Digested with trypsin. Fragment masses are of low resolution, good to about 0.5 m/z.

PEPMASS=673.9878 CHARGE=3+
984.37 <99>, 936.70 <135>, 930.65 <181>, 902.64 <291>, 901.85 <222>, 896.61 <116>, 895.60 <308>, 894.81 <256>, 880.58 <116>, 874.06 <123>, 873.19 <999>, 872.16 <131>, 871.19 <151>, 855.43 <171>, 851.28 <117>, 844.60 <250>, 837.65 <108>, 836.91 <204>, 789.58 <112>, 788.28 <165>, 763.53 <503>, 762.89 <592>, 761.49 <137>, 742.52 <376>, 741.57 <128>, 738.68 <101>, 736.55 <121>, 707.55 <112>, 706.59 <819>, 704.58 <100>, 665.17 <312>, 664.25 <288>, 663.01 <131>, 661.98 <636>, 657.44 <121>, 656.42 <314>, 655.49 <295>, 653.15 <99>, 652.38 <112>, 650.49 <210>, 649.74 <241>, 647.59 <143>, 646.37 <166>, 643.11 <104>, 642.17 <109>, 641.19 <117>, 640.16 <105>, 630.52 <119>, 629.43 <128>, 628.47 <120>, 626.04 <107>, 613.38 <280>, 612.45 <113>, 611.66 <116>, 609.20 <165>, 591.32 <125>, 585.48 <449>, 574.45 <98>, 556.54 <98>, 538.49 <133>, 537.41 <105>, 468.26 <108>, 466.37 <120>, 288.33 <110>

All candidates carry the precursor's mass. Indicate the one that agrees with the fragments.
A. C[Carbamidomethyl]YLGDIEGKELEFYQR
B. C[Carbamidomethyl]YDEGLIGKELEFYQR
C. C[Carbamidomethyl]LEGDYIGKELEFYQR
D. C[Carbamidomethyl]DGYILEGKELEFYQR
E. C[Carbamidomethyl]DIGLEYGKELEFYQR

Answer: D
Matched b and y fragment ions: 15 for A, 13 for B, 14 for C, 17 for D and 13 for E.

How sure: near certain, 99%
Interpreted peaks:
y3+	466.37
y9++	585.48
b5-H2O+	591.32
b5+	609.20
y4+	613.38
b11++	640.16
b12++	704.58
y11++	706.59
y5+	742.52
y12++	762.89
y13++	844.60
b7+	851.28
y6+	855.43
y14++	873.19
y15++	930.65
y7+	984.37